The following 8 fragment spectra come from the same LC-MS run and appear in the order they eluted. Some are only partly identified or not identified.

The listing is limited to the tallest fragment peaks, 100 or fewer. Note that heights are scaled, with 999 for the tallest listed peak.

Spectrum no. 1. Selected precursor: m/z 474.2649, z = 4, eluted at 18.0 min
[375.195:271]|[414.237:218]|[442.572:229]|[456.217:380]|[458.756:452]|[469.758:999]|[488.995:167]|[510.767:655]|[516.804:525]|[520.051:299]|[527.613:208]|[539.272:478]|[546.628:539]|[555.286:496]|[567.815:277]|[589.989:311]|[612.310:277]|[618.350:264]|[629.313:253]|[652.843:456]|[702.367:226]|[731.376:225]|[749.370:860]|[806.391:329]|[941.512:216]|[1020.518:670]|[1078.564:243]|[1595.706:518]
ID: unassigned

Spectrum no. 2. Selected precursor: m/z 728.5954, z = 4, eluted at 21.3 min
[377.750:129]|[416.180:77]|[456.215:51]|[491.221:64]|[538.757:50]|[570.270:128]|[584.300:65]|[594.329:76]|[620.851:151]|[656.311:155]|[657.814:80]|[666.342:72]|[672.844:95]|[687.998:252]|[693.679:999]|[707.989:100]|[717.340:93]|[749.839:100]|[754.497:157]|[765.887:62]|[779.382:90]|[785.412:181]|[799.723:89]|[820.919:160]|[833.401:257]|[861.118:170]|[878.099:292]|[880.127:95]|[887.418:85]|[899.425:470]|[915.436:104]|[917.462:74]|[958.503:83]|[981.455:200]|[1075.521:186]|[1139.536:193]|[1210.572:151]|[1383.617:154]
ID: SQAETGEIKGHYLN(+0.98)ATAGTC(+57.02)EEM(+15.99)IKR
Match confidence: low, 40%
Other contenders: SQAETGEIKGHYLN(+0.98)ATAGTC(+57.02)EEM(+15.99)LKR [low, 40%]
Interpreted peaks, assuming the first:
  416.180 b4+
  491.221 y7++
  570.270 y9++
  656.311 y11++
  887.418 y15++
  899.425 y24+++
  915.436 b18++
  917.462 y7-CH4SO+
  981.455 y7+
  1075.521 y9-CH4SO+
  1139.536 y9+
  1210.572 y10+

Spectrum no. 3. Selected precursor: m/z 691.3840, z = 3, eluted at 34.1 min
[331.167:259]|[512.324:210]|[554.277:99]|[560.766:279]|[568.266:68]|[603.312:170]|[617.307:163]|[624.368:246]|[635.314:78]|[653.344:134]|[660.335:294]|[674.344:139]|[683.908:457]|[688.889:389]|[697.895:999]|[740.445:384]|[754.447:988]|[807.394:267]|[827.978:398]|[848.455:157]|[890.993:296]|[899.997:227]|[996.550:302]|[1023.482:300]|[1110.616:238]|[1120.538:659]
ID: VGLKNPNRPIASFIFSGPTG
Match confidence: fairly high, 90%
Modified residues: none
Bond coverage: 7 of 19
Termini: one end was not made by the enzyme
Interpreted peaks:
  331.167 y4+
  512.324 b5+
  624.368 b12++
  660.335 y7-H2O+
  688.889 b13-H2O++
  697.895 b13++
  754.447 b14++
  807.394 y8-H2O+
  827.978 b15++
  890.993 b17-H2O++
  899.997 b17++

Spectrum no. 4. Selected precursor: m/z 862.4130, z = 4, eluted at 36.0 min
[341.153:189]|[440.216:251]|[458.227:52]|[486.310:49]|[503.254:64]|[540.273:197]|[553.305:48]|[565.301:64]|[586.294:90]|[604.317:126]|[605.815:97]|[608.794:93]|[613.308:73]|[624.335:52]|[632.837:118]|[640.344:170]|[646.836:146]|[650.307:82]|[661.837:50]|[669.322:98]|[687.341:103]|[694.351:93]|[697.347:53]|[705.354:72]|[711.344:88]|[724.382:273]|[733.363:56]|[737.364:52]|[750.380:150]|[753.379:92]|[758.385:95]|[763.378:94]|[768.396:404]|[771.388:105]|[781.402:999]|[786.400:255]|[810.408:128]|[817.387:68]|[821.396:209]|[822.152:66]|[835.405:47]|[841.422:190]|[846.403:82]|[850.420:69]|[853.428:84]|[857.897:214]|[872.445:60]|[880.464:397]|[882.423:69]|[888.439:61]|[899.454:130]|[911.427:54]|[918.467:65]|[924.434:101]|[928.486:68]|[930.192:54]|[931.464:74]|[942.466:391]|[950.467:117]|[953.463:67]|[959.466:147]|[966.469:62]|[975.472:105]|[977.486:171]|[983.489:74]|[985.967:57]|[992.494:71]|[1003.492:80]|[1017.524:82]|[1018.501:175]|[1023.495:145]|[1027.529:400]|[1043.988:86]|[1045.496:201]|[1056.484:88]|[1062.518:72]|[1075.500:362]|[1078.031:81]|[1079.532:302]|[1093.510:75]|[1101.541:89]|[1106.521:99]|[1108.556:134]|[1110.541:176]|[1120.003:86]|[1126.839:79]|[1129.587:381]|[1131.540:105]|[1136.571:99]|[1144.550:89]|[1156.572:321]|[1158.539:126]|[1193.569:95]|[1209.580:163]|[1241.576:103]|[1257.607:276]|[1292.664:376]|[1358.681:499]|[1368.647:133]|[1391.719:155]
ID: YPIEHGIVSNWDDM(+15.99)EKIWHHTFYNELR isolated at M+1
Match confidence: fairly high, 90%
Modified residues: oxidation on M14
Bond coverage: 14 of 26
Interpreted peaks:
  503.254 b4+
  540.273 y8++
  608.794 y9++
  694.351 y5+
  697.347 b6+
  758.385 y11++
  810.408 b7+
  817.387 y18+++
  821.396 y26++++
  835.405 b20+++
  841.422 y6+
  857.897 parent-NH3++++
  942.466 y7+
  1062.518 y25+++
  1075.500 y16++
  1079.532 y8+
  1093.510 b10-NH3+
  1106.521 b18-H2O++
  1110.541 b10+

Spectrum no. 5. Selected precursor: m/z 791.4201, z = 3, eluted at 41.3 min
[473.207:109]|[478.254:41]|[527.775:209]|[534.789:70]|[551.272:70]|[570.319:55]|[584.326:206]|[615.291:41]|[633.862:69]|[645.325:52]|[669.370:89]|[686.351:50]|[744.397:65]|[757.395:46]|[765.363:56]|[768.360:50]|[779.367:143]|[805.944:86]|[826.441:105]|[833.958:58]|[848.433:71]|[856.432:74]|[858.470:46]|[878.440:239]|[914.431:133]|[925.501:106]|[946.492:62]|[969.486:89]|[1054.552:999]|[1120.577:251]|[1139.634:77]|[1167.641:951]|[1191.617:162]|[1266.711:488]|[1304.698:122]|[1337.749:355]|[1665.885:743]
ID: VVLQRDDVELVAVNDPFITTE
Match confidence: fairly high, 90%
Modified residues: none
Bond coverage: 7 of 20
Termini: one end was not made by the enzyme
Interpreted peaks:
  527.775 b9++
  584.326 b10++
  633.862 b11++
  669.370 b12++
  826.441 b7+
  925.501 b8+
  946.492 b17-H2O++
  1054.552 b9+
  1167.641 b10+
  1266.711 b11+
  1337.749 b12+
  1665.885 b15+

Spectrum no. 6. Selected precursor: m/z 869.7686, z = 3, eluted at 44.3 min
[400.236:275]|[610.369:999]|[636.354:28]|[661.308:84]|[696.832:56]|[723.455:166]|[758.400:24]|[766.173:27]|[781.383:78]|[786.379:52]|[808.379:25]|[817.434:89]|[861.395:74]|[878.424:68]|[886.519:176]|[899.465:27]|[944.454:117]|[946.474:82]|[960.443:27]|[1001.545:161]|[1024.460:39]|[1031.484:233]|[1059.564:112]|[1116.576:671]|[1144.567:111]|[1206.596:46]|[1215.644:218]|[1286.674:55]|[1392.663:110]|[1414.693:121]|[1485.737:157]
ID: (+27.99)-WVDKIYELMDAVDDYIPIPQR
Match confidence: very low, 25%
Interpreted peaks:
  400.236 y3+
  610.369 y5+
  661.308 b10++
  696.832 b11++
  723.455 y6+
  861.395 b14++
  886.519 y7+
  944.454 b7-H2O+
  1001.545 y8+
  1116.576 y9+
  1206.596 b9+
  1215.644 y10+
  1286.674 y11+
  1392.663 b11+

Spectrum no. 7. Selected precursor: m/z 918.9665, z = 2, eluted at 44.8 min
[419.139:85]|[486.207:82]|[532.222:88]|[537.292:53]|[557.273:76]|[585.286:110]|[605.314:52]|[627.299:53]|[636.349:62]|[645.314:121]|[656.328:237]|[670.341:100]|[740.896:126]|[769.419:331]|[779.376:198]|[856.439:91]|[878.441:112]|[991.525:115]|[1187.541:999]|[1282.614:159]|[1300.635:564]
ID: AVVGEEALSSEDLLYLE
Match confidence: fairly high, 90%
Modified residues: none
Bond coverage: 6 of 16
Termini: one end was not made by the enzyme
Interpreted peaks:
  419.139 internal SSED
  537.292 y4+
  585.286 b6+
  656.328 b7+
  769.419 b8+
  856.439 b9+
  1187.541 b12+
  1282.614 b13-H2O+
  1300.635 b13+

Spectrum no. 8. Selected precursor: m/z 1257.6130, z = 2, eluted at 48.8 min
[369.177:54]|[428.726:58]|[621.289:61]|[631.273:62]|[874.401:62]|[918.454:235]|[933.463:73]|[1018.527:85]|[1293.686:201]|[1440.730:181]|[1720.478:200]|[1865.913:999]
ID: GEFDSLPEQAFYLVGNIDEATAK
Match confidence: low, 60%
Interpreted peaks:
  631.273 b6-H2O+
  918.454 y9+
  933.463 y17++
  1293.686 y12+
  1440.730 y13+
  1865.913 y17+

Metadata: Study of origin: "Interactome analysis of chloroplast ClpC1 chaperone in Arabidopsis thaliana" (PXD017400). Organism of origin: Arabidopsis thaliana. Experimental condition: material: rosette leaf, StrepTactin affinity eluate. The protein sample was treated with trypsin for digestion. Acquisition was done on Q Exactive.